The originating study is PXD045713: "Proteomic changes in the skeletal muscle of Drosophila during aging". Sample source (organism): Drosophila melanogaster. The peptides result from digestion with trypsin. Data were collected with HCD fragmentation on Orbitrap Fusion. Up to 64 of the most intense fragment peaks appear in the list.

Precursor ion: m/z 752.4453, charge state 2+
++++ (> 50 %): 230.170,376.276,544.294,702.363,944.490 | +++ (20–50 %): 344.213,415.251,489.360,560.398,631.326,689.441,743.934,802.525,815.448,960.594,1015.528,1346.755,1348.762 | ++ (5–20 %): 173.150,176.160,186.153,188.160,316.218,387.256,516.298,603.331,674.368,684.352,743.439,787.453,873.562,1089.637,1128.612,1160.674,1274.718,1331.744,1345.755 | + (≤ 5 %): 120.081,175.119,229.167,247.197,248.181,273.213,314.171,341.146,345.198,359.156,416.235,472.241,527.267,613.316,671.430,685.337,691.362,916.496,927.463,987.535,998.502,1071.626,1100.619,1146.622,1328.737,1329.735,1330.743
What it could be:
* (tmt)-NAESAIEALK(tmt) [confident]
Bonds covered: 9 of 9 | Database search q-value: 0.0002 | Protein: Calcium-transporting ATPase sarcoplasmic/endoplasmic reticulum type (SERCA, P22700) | Location: 111-120 | Precursor neutral mass: 1502.876 Da | Residues the ladder does not order: none
Peak labels: tag ion (230.170), y1 (376.276), b5 (702.363), b3 (544.294), b7 (944.490), b1 (344.213), y3 (560.398), b6 (815.448), y4 (689.441), b8 (1015.528), b4 (631.326), y2 (489.360), b2 (415.251), y7 (960.594), parent-17(2+) (743.934), y5 (802.525), a2 (387.256), b9 (1128.612), y6 (873.562), a5 (674.368), a3 (516.298), parent-18(2+) (743.439), a1 (316.218), y8 (1089.637), y9 (1160.674), b5-18 (684.352), a6 (787.453), a4 (603.331), a7 (916.496), y4-18 (671.430), b4-18 (613.316), a9 (1100.619), b7-17 (927.463), internal AIE (314.171), b8-17 (998.502), b3-17 (527.267), a8 (987.535), b5-17 (685.337), y8-18 (1071.626), internal AESA (359.156)